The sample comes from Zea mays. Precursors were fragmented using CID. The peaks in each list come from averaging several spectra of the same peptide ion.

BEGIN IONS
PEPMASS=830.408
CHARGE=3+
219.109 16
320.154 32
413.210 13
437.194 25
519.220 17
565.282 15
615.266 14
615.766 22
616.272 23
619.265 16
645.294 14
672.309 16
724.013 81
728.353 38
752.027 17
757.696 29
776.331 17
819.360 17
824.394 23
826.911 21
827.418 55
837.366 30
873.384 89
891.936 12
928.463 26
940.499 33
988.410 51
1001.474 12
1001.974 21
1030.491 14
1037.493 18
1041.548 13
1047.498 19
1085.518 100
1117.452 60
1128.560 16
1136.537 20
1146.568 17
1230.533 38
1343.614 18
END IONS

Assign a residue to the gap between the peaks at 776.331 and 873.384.
The difference is 97.053, which corresponds to proline (P), residue mass 97.053.

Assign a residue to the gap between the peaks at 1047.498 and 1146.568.
They sit 99.070 apart, and that matches valine (V) (residue mass 99.068).

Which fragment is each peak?
b2: 219.109
b3: 320.154
y3: 413.210
y7^2: 437.194
internal-PAGYEP: 615.266
y10^2: 615.766
y10^2 13C: 616.272
y5: 645.294
y11^2: 672.309
y19^3: 724.013
y20^3: 757.696
y6: 776.331
b8-H2O: 819.360
prec-H2O^3: 824.394
y14^2: 826.911
b8: 837.366
y7: 873.384
y8: 988.410
y17^2: 1001.474
y17^2 13C: 1001.974
b10: 1047.498
y19^2: 1085.518
y9: 1117.452
b11-H2O: 1128.560
b11: 1146.568
y10: 1230.533
y11: 1343.614

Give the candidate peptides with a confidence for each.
{"FATPAGYEPIVIIEDPMTMHEK": "99%"}